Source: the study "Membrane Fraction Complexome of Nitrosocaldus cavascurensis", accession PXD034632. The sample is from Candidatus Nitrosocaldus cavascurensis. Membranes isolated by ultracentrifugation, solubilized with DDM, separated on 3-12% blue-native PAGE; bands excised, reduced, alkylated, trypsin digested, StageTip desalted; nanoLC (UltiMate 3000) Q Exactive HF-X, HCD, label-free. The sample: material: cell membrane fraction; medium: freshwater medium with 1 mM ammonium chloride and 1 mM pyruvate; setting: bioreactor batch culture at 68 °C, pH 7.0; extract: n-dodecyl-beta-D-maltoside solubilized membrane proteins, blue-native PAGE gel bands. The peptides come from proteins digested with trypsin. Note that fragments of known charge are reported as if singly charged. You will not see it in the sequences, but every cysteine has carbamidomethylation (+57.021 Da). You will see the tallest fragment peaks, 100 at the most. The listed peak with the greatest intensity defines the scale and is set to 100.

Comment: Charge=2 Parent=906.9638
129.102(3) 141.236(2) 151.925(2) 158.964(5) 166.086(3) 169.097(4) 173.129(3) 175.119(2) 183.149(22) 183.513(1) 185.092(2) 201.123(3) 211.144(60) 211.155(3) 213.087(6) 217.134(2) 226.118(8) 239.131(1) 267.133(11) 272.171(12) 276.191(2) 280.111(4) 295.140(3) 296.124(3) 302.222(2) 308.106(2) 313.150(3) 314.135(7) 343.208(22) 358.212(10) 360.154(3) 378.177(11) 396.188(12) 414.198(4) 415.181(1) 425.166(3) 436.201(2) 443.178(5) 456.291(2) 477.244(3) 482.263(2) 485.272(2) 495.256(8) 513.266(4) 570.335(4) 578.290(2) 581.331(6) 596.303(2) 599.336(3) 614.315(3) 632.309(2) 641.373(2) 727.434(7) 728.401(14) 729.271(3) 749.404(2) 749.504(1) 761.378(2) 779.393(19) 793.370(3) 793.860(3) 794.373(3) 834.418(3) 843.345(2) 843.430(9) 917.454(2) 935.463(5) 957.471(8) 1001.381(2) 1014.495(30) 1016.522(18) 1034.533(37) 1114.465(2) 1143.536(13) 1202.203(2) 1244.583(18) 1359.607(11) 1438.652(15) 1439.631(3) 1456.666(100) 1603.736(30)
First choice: CFKPSTLTVPAGSTVTF - 90%
Modified residues: only the fixed ones; Calculated mass: 1811.9128 Da; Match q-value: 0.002; Protein match: Cupredoxin (NCAV_1650, A0A2K5AT37); Taxon: Candidatus Nitrosocaldus
Peaks accounted for: 166.09 is y1, 267.13 is y2, 779.39 is y8, 308.11 is b2, 436.20 is b3, 834.42 is b7, 935.46 is b8, 1034.53 is b9, 761.38 is y8-H2O, 917.45 is b8-H2O, 1016.52 is b9-H2O, 280.11 is a2